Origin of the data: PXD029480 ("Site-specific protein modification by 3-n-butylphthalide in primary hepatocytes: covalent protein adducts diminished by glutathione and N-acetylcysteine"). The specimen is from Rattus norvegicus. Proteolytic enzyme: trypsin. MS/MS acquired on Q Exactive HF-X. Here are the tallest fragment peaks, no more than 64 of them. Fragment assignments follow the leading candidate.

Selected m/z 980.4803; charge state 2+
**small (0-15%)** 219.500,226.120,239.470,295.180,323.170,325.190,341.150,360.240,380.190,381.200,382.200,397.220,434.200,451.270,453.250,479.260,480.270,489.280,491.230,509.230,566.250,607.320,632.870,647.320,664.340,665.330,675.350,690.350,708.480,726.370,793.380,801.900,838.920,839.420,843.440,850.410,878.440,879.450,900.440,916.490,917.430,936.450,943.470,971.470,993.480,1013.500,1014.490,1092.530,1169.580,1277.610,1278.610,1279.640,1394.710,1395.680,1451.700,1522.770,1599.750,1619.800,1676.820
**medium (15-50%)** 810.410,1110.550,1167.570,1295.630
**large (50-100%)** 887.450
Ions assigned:
m/z 360.24: y3
m/z 489.28: y4
m/z 675.35: y6
m/z 843.44: y8
m/z 900.44: y9
m/z 1013.50: y10
m/z 1110.55: y11
m/z 1167.57: y12
m/z 1295.63: y13
m/z 1394.71: y14
m/z 1451.70: y15
m/z 726.37: y15^2
m/z 1522.77: y16
m/z 1619.80: y17
m/z 810.41: y17^2
m/z 1676.82: y18
m/z 838.92: y18^2
m/z 887.45: y19^2
m/z 341.15: b4
m/z 509.23: b6
m/z 566.25: b7
m/z 665.33: b8
m/z 793.38: b9
m/z 850.41: b10
m/z 1092.53: y11-H2O
m/z 1277.61: y13-H2O
m/z 1278.61: y13-NH3
m/z 801.90: y17-NH3^2
m/z 878.44: y19-H2O^2
m/z 943.47: y20-NH3^2
m/z 491.23: b6-H2O
m/z 647.32: b8-H2O
m/z 971.47: parent-H2O^2
m/z 226.12: GPA internal
m/z 323.17: PGPA internal
m/z 380.19: PGPAG internal
m/z 479.26: PGPAGV internal
m/z 839.42: y18^2 isotope
ID: GEPGPAGVQGPP[Oxidation]GPAGEEGKR
Estimated confidence: 90%
Not ruled out: nothing close
Calculated mass: 1958.9446 Da
Backbone bonds with an ion: 15 of 20
Species: Rattus norvegicus
Measured neutral mass: 1958.946 Da
Stretches of unproven order: G1-E2, P14-A15, G16-E17, G19-R21